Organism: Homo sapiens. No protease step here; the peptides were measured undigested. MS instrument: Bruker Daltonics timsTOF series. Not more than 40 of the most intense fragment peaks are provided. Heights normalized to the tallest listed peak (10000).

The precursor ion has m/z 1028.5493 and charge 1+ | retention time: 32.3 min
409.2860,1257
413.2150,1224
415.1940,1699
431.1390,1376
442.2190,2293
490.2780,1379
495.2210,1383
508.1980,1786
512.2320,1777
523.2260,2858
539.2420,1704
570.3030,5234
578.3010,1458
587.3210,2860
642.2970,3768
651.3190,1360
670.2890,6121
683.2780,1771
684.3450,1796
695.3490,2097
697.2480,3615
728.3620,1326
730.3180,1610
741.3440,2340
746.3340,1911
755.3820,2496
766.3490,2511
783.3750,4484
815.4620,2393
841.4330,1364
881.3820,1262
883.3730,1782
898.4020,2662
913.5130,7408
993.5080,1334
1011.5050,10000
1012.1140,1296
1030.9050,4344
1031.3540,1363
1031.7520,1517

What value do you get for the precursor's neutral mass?
In daltons, 1027.542, from (m/z − 1.00728) × 1.

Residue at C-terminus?
R = arginine.

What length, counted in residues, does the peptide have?
Its length is 9 residues.

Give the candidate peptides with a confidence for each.
#1 DVINPMALR - 99%

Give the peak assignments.
490.2780,y4
587.3210,y5
913.5130,y8
442.2190,b4
741.3440,b7
570.3030,y5-NH3
684.3450,y6-NH3
1011.5050,prec-NH3
413.2150,int(PMAL)

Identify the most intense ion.
For m/z 1011.5050, the assignment is prec-NH3: the whole peptide after loss of ammonia.

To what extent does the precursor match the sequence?
We calculate m/z 1028.5557, so the error is -6.2 ppm.